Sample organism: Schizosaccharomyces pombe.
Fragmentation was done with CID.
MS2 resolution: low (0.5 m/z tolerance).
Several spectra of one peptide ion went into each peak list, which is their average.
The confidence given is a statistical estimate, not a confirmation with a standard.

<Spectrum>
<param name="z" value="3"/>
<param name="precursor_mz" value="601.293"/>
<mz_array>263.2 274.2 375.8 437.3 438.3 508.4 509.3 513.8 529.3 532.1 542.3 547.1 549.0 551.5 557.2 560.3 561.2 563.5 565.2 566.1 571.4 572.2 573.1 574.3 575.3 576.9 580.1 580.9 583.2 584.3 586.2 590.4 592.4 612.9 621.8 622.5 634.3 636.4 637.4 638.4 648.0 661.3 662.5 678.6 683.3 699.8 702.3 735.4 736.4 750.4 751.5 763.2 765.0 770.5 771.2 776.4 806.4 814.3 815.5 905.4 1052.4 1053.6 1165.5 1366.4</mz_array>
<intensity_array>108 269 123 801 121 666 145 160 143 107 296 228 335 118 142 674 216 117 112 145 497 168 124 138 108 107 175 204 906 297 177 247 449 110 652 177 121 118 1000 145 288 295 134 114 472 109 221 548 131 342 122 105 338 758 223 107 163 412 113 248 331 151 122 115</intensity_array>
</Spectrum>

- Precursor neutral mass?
  Computed: 1800.857 Da. Method: (m/z − 1.00728) × 3.

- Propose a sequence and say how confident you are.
  * FDPSITDEFLEAYVR [very high]

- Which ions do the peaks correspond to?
  y5 = 637.4; b10^2 = 583.2; y3 = 437.3; y13^2 = 770.5; b5 = 560.3; y4 = 508.4; y10^2 = 621.8; y9^2 = 571.4; b12^2 = 683.3; b14^2 = 814.3; y6 = 750.4; b13^2 = 765.0; b9 = 1052.4; b5-18 = 542.3; b6 = 661.3; b11^2 = 648.0; y2 = 274.2; b8 = 905.4; b5 iso1 = 561.2; y8^2 = 513.8; b9 iso1 = 1053.6; y4 iso1 = 509.3; y5 iso1 = 638.4; b10-18^2 = 574.3; y6^2 = 375.8; b10 = 1165.5; y6 iso1 = 751.5; y3 iso1 = 438.3; y11^2 = 678.6; y10-18^2 = 612.9; b2 = 263.2; b7 = 776.4